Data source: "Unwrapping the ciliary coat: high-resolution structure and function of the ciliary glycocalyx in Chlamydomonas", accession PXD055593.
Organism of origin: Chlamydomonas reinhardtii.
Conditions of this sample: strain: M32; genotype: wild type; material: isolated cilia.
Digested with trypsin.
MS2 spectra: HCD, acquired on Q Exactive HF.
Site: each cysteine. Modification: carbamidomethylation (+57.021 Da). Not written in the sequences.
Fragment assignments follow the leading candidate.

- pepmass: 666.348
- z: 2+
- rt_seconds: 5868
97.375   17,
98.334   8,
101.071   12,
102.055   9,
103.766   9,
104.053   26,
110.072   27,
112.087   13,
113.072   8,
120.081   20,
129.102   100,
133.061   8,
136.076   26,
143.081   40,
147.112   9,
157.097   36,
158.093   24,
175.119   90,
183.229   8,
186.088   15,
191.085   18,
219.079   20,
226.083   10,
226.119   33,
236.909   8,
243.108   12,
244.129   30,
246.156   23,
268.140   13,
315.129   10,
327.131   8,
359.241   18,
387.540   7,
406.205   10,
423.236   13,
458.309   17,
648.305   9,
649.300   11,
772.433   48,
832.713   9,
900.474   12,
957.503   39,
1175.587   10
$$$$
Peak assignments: y1 at 175.119 | y2 at 246.156 | y3 at 359.241 | y4 at 458.309 | y7 at 772.433 | y9 at 957.503 | y11 at 1175.587 | b2 at 157.097 | b3 at 244.129 | y1-17 at 158.093 | b3-18 at 226.119 | a2 at 129.102 | internal-GQ at 186.088 | internal-SM-28 at 191.085 | internal-SM at 219.079 | internal-GQG at 243.108 | internal-GQE at 315.129 | imm. Q at 101.071 | imm. E at 102.055 | imm. M at 104.053 | imm. R-17 at 112.087
Top candidate: GVSMGQGQEVIAR, probability 99%
Modified residues: none; Elemental formula: C54H94N18O19S; Share of listed intensity explained: 68%